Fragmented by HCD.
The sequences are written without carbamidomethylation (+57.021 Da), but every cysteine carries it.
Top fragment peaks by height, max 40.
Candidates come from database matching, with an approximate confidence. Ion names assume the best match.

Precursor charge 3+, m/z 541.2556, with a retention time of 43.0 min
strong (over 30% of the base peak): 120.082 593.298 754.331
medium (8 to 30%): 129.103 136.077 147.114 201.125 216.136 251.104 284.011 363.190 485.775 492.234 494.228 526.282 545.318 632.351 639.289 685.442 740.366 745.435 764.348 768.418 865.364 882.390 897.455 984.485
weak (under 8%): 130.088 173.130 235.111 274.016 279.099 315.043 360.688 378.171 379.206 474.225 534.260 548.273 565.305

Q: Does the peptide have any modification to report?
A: No modification to report.

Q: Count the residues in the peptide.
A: 13 amino acid residues.

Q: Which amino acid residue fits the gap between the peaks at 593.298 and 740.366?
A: It works out to 147.068, which fits phenylalanine (F) (residue mass 147.068).

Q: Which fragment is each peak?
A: y1+ +K (147.11), y3+ +SE (363.19), y4+ +E (492.23), y6+ +DF (754.33), y7+ +Q (882.39), b2+ +SK (216.14), b4+ +YD (494.23), b5+ +V (593.30), b6+ +F (740.37), y1-H2O+ (129.10), y1-NH3+ (130.09), y4-H2O+ (474.23), y7-NH3+ (865.36), a5+ (565.31), int. YD-CO (251.10), int. YD (279.10), int. YDV (378.17), imm F (120.08), imm Y (136.08)

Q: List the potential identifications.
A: SKYDVFQDFESEK (firm, 99%)